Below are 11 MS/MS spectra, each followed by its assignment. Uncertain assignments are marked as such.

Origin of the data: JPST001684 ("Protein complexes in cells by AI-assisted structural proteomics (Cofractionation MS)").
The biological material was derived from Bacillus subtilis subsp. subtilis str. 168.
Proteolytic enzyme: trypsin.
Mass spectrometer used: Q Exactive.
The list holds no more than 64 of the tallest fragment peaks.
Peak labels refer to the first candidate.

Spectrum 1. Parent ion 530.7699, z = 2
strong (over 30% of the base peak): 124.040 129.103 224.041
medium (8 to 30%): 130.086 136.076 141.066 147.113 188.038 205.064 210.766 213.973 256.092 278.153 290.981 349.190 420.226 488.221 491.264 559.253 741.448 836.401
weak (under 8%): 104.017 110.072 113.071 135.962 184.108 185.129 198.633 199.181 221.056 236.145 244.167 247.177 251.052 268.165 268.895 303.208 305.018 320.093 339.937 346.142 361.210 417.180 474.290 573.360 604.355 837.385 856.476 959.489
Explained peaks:
147.11	y1
361.21	y3
474.29	y4
573.36	y5
741.45	y7
856.48	y8
205.06	b2
320.09	b3
129.10	y1-H2O
130.09	y1-NH3
420.23	y8-NH3²⁺
141.07	b2-CH4SO
256.09	b3-CH4SO
Match: GM(ox)DPAVLAE(me)K (0.90)
Mass error: -1.7 ppm | Measured neutral mass: 1059.525 Da

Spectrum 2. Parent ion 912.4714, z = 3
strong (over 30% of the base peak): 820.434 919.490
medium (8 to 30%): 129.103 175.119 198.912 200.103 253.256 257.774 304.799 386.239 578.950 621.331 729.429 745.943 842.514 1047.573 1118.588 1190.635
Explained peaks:
175.12	y1
621.33	y5
820.43	y8
919.49	y9
1047.57	y10
1118.59	y11
386.24	b4
729.43	b7
842.51	b8
200.10	int(AQ)
Match: SGKIPFVISC[+71.0371]QGQEAAQVGAAFALDR as its M+1 isotope (0.90)
Measured neutral mass: 2734.392 Da (M+1 peak)

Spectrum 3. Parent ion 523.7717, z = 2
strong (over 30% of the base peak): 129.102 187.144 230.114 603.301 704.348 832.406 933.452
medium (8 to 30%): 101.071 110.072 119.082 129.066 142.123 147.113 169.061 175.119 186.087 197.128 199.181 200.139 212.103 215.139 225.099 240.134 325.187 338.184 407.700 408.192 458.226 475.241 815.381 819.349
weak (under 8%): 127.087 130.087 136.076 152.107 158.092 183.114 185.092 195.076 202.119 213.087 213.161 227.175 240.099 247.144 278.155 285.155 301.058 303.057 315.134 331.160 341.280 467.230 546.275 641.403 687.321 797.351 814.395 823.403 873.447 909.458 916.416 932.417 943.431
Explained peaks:
175.12	y1
338.18	y2
475.24	y3
546.28	y4
603.30	y5
704.35	y6
832.41	y7
933.45	y8
467.23	y8²⁺
215.14	b2
158.09	y1-NH3
687.32	y6-NH3
814.40	y7-H2O
815.38	y7-NH3
407.70	y7-H2O²⁺
408.19	y7-NH3²⁺
916.42	y8-NH3
458.23	y8-H2O²⁺
197.13	b2-H2O
325.19	b3-H2O
187.14	a2
129.07	int(GA)
202.12	int(TQ-CO)
212.10	int(TQ-H2O)
230.11	int(TQ)
331.16	int(TQT)
101.07	immonium Q
110.07	immonium H
136.08	immonium Y
Match: ITQTGAHYR (0.99)
Mass error: -1.6 ppm | Measured neutral mass: 1045.529 Da

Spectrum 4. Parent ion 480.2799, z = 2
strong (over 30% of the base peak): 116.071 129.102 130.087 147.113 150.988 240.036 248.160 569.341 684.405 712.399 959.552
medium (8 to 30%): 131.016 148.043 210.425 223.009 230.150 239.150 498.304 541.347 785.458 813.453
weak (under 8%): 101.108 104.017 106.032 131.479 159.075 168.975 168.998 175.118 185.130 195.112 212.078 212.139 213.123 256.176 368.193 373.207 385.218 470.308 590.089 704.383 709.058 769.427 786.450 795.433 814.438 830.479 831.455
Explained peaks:
147.11	y1
248.16	y2
704.38	y6
256.18	b2
385.22	b3
498.30	b4
569.34	b5
712.40	b6
813.45	b7
129.10	y1-H2O
130.09	y1-NH3
230.15	y2-H2O
373.21	y3-H2O
239.15	b2-NH3
368.19	b3-NH3
795.43	b7-H2O
470.31	a4
541.35	a5
684.41	a6
785.46	a7
959.55	p
185.13	int(IA)
101.11	immonium K
Match: VREIAE(me)TK (0.90)
Mass error: +0.5 ppm | Measured neutral mass: 958.545 Da

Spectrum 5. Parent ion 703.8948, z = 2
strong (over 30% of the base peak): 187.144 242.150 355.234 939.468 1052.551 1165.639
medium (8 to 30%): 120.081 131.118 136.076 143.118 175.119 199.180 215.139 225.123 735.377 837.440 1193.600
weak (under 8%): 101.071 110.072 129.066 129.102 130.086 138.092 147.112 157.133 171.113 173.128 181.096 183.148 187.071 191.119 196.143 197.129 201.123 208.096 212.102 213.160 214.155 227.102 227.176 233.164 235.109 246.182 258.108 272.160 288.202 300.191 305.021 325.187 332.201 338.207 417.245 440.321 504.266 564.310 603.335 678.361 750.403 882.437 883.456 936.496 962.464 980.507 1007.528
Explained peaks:
175.12	y1
417.25	y3
564.31	y4
678.36	y5
735.38	y6
939.47	y8
1052.55	y9
1165.64	y10
242.15	b2
355.23	b3
225.12	b2-NH3
338.21	b3-NH3
214.16	a2
143.12	int(IG-CO)
171.11	int(IG)
199.18	int(LI-CO)
227.18	int(LI)
101.07	immonium Q
120.08	immonium F
Match: IQLIGFGNFE(me)VR (0.65) / other (0.35)
Measured neutral mass: 1405.775 Da

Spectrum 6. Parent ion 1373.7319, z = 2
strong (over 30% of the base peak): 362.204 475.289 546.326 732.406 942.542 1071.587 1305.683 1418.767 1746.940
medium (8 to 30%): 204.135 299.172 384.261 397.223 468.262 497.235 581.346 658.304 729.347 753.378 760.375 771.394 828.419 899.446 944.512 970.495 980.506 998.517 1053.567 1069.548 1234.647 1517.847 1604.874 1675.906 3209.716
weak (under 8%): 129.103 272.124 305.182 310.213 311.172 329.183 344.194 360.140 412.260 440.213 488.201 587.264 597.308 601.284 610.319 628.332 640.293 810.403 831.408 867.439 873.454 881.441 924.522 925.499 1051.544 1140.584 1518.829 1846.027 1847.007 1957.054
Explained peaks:
204.14	y2
305.18	y3
362.20	y4
475.29	y5
546.33	y6
732.41	y7
942.54	y9
1071.59	y10
1234.65	y11
1305.68	y12
1418.77	y13
1517.85	y14
1604.87	y15
1675.91	y16
1746.94	y17
1846.03	y18
771.39	b8
899.45	b9
998.52	b10
1069.55	b11
1140.58	b12
129.10	y1-H2O
344.19	y4-H2O
924.52	y9-H2O
1053.57	y10-H2O
1957.05	y19-NH3
753.38	b8-H2O
881.44	b9-H2O
980.51	b10-H2O
1051.54	b11-H2O
299.17	int(QVA)
329.18	int(AGLS)
397.22	int(PIW)
468.26	int(PIWA)
581.35	int(PIWAI)
Match: ALAGLSEEQVAASVIAYEPIWAIGTGK as its M+2 isotope (0.99)
Measured neutral mass: 2745.449 Da (M+2 peak)

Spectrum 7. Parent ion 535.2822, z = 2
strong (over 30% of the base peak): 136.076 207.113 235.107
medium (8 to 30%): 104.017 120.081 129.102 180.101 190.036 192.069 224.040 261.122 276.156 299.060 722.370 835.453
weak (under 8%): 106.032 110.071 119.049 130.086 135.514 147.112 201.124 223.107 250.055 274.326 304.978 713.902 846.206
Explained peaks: no assignments
Match: none found
Measured neutral mass: 1068.550 Da

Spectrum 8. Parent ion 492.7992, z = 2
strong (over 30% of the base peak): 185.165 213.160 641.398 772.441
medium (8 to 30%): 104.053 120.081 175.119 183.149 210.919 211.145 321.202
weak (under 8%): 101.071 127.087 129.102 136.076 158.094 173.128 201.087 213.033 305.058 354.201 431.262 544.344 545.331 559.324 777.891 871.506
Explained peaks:
175.12	y1
431.26	y3
544.34	y4
641.40	y5
321.20	y5²⁺
772.44	y6
871.51	y7
213.16	b2
158.09	y1-NH3
185.17	a2
183.15	int(PI-CO)
211.15	int(PI)
354.20	int(PIE(me))
104.05	immonium M
Match: IVMPIE(me)LR (0.90)
Mass error: +0.1 ppm | Measured neutral mass: 983.584 Da

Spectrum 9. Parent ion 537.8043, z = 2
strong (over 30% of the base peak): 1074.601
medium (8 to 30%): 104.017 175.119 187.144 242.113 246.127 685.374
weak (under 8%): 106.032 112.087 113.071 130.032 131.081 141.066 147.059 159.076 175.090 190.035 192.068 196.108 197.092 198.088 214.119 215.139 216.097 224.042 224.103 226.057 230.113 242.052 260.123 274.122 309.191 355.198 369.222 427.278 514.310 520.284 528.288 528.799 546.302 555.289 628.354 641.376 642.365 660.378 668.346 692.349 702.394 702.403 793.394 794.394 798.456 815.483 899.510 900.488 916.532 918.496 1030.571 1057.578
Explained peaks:
175.12	y1
702.40	y6
815.48	y7
916.53	y8
159.08	b2
260.12	b3
900.49	b9
427.28	y3-NH3
514.31	y4-NH3
628.35	y5-NH3
685.37	y6-NH3
798.46	y7-NH3
899.51	y8-NH3
141.07	b2-H2O
242.11	b3-H2O
355.20	b4-H2O
131.08	a2
528.80	p-H2O²⁺
1074.60	p
112.09	immonium R-NH3
Match: GTTLGNSLRR (0.85) / other (0.15)
Mass error: -0.1 ppm | Measured neutral mass: 1073.594 Da

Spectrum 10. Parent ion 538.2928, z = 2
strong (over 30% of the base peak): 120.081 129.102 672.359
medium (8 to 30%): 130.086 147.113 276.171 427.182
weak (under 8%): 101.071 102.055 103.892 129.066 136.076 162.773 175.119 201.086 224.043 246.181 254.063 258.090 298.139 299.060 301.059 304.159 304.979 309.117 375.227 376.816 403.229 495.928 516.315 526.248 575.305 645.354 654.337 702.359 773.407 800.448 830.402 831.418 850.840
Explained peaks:
147.11	y1
246.18	y2
375.23	y3
575.31	y5
672.36	y6
800.45	y7
129.07	b2
830.40	b8
129.10	y1-H2O
130.09	y1-NH3
654.34	y6-H2O
101.07	a2
201.09	int(GE(me))
276.17	int(FK)
298.14	int(PGE(me))
427.18	int(PGE(me)E)
526.25	int(PGE(me)EV)
102.06	immonium E
120.08	immonium F
Match: AGFKPGE(me)EVK (0.75) / AGFKPGEE(me)VK (0.10)
The fragments leave the site open.
Measured neutral mass: 1074.571 Da

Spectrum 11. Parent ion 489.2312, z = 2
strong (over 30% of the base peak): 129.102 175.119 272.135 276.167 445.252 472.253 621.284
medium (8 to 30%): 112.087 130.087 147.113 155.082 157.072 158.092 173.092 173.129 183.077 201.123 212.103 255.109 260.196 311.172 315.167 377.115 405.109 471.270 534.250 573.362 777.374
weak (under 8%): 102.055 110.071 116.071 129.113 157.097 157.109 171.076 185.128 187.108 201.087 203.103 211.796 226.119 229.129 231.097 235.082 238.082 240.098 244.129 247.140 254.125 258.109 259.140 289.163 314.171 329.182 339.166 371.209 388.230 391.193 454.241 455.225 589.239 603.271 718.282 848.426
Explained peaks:
175.12	y1
276.17	y2
391.19	y3
534.25	y4
621.28	y5
777.37	y7
201.09	b2
258.11	b3
157.11	y1-H2O
158.09	y1-NH3
259.14	y2-NH3
603.27	y5-H2O
183.08	b2-H2O
240.10	b3-H2O
339.17	b4-H2O
102.06	a1
173.09	a2
226.12	int(GVS-H2O)
244.13	int(GVS)
315.17	int(AGVS)
112.09	immonium R-NH3
129.11	immonium R
Match: EAGVSE(me)DTR (0.90)
Mass error: +1.7 ppm | Measured neutral mass: 976.448 Da